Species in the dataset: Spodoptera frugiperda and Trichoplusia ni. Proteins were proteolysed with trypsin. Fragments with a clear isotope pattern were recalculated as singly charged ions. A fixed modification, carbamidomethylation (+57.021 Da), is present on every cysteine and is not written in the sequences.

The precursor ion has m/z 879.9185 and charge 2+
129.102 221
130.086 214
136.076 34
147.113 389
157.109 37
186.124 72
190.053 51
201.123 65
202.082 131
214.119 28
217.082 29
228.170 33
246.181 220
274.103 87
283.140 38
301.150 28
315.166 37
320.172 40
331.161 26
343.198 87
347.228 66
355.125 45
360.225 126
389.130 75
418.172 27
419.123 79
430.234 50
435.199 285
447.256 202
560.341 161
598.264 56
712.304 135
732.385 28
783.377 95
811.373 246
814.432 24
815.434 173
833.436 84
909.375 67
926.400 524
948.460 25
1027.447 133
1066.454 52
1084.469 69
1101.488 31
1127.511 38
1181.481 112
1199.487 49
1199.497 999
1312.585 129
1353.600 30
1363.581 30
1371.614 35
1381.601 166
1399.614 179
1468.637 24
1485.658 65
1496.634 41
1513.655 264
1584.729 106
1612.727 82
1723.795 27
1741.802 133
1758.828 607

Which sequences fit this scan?
RYDYNVDTGDISNVK
Confidence in the match: 99%

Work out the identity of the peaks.
mz,ion
1199.497,b10
1758.828,precursor
926.400,b7
147.113,y1
435.199,b3
1513.655,b13
811.373,b6
129.102,y1-H2O
246.181,y2
130.086,y1-NH3
447.256,y4
1399.614,b12
815.434,y8-H2O
1381.601,b12-H2O
560.341,y5
712.304,b5
1027.447,b8
202.082,internal SN
1312.585,b11
360.225,y3
1181.481,b10-H2O
1584.729,y14-H2O
783.377,a6
274.103,internal DTG
343.198,y3-NH3
833.436,y8
1612.727,b14
389.130,internal DTGD
186.124,internal NV-CO
1084.469,b9
909.375,b7-NH3
201.123,internal IS
1485.658,a13
598.264,b4
1066.454,b9-H2O
430.234,y4-NH3
1496.634,b13-NH3
320.172,b2
283.140,internal SNV-H2O
315.166,internal ISN
1371.614,a12
136.076,Imm-Y
228.170,y2-H2O
217.082,internal DT
301.150,internal SNV
214.119,internal NV
732.385,y7
418.172,b3-NH3
948.460,y9

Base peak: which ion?
The peak at m/z 1199.497 is b10: the first 10 residues (RYDYNVDTGD), charge 1+.

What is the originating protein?
Regucalcin (LOC118276390, A0A9R0EQB1, Spodoptera frugiperda), residues 182 to 196; it is shared, with other genes numbering 1.

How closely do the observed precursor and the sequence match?
Compared with the calculated m/z (879.9183), the error amounts to +0.2 ppm.

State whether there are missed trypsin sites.
The peptide has 1, after R1.